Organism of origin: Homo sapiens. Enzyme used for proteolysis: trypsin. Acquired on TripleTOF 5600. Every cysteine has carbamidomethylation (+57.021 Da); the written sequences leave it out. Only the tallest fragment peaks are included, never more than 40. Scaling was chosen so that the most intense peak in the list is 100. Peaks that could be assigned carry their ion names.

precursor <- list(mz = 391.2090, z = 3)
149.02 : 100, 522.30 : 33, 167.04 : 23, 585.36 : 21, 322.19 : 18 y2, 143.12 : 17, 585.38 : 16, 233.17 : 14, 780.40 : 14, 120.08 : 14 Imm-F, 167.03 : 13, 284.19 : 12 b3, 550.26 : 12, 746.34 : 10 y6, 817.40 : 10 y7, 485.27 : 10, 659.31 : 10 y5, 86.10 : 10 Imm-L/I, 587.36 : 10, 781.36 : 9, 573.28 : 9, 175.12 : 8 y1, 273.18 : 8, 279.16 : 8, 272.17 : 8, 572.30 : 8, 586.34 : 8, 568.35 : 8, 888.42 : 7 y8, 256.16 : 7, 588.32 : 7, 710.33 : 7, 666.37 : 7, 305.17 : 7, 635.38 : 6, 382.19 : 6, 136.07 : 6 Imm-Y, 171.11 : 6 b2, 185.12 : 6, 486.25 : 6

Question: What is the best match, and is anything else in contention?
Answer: AVLAASSSYFR [0.99]

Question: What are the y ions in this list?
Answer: y1, y2, y5, y6, y7 and y8.

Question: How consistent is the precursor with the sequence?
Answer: Taking 391.2084 as the calculated m/z, the error equals +1.6 ppm.

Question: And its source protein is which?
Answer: Nucleus accumbens-associated protein 1 (NACC1, Q96RE7), residues 46 to 56.